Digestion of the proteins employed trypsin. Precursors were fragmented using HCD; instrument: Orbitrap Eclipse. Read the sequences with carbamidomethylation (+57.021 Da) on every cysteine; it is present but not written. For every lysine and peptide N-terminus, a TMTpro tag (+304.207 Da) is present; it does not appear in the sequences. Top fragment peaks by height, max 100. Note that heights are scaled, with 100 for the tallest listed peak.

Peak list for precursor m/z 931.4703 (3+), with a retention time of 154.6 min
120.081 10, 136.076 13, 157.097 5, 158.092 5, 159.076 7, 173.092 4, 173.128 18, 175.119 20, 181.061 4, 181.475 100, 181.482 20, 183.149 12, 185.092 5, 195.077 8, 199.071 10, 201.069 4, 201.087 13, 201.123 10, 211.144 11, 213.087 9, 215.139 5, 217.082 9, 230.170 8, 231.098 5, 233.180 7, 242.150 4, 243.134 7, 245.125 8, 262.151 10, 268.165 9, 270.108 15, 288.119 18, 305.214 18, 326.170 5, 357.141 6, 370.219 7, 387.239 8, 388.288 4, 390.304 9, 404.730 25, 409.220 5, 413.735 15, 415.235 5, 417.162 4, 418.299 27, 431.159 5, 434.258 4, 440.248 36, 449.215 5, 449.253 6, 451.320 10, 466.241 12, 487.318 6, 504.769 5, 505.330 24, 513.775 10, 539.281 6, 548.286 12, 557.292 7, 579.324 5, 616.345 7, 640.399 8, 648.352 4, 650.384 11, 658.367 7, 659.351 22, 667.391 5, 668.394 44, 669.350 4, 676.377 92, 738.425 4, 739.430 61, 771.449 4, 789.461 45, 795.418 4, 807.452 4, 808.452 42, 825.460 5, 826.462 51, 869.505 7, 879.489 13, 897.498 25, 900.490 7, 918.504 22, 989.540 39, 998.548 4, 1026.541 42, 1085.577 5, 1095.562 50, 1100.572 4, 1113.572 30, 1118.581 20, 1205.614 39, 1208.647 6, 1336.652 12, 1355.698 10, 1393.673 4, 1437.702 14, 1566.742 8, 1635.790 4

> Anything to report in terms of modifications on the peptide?
The answer is no.

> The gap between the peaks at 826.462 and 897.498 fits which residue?
That is a gap of 71.036, so it matches alanine (A) (residue mass 71.037).

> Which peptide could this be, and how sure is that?
LSYASAESLETMSEAELPLGFSR [firm, 99%]

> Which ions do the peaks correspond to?
mz,ion
175.119,y(1)
262.151,y(2)
409.220,y(3)
466.241,y(4)
579.324,y(5)
676.377,y(6)
789.461,y(7)
918.504,y(8)
989.540,y(9)
1118.581,y(10)
1205.614,y(11)
1336.652,y(12)
1437.702,y(13)
1566.742,y(14)
418.299,b(1)
505.330,b(2)
668.394,b(3)
739.430,b(4)
826.462,b(5)
897.498,b(6)
1026.541,b(7)
1113.572,b(8)
1355.698,b(10)
158.092,y(1)-17
245.125,y(2)-17
449.215,y(4)-17
658.367,y(6)-18
659.351,y(6)-17
771.449,y(7)-18
900.490,y(8)-18
1100.572,y(10)-18
487.318,b(2)-18
650.384,b(3)-18
808.452,b(5)-18
879.489,b(6)-18
1095.562,b(8)-18
1208.647,b(9)-18
390.304,a(1)
640.399,a(3)
869.505,a(6)
998.548,a(7)
1085.577,a(8)
159.076,int(AS)
173.092,int(AE-28)
173.128,int(SL-28)
183.149,int(LP-28)
199.071,int(ES-18)
201.087,int(AE)
201.123,int(SL)
211.144,int(LP)
213.087,int(ET-18)
215.139,int(LE-28)
217.082,int(ES)
231.098,int(ET)
243.134,int(LE)
268.165,int(PLG)
270.108,int(SAE-18)
288.119,int(SAE)
415.235,int(PLGF)
417.162,int(SEAE)
120.081,imm. F
136.076,imm. Y
305.214,tag ion

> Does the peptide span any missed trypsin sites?
No missed cleavages.

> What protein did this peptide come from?
SRC kinase signaling inhibitor 1 (SRCIN1, Q9C0H9, Homo sapiens), residues 136 to 158; number of other genes with the same peptide: 1.